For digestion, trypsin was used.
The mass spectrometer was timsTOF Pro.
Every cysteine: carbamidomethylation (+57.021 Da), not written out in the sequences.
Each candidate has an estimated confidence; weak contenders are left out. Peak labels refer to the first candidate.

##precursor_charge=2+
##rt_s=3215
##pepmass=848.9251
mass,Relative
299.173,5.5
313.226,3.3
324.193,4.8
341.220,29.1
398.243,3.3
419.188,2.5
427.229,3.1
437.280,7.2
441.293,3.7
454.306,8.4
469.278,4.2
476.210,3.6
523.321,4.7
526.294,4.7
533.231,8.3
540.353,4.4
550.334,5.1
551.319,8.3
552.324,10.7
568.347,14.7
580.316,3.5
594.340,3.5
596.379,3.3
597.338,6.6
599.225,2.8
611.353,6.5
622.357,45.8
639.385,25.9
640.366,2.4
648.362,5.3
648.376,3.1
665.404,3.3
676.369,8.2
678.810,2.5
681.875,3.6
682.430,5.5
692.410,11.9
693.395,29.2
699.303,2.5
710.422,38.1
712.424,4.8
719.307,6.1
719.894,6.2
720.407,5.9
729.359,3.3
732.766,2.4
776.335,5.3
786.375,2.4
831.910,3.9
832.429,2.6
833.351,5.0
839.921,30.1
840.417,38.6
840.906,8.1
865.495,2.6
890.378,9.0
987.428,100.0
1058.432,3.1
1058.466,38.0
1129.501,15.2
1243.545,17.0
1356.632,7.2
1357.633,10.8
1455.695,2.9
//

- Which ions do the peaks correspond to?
  419.188,y3
476.210,y4
533.231,y5
719.307,y6
776.335,y7
833.351,y8
890.378,y9
987.428,y10
1058.466,y11
1129.501,y12
1243.545,y13
1356.632,y14
678.810,y14 2+
1455.695,y15
341.220,b3
454.306,b4
568.347,b5
639.385,b6
710.422,b7
324.193,b3-NH3
437.280,b4-NH3
550.334,b5-H2O
551.319,b5-NH3
622.357,b6-NH3
692.410,b7-H2O
693.395,b7-NH3
313.226,a3
540.353,a5
682.430,a7
839.921,p-H2O 2+
840.417,p-NH3 2+
299.173,internal-LNA
398.243,internal-VLNA
1357.633,y14 isotope

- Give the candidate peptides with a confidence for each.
  QLVLNAAPGGGWGGEDR 99%

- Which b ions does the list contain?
  b3, b4, b5, b6 and b7.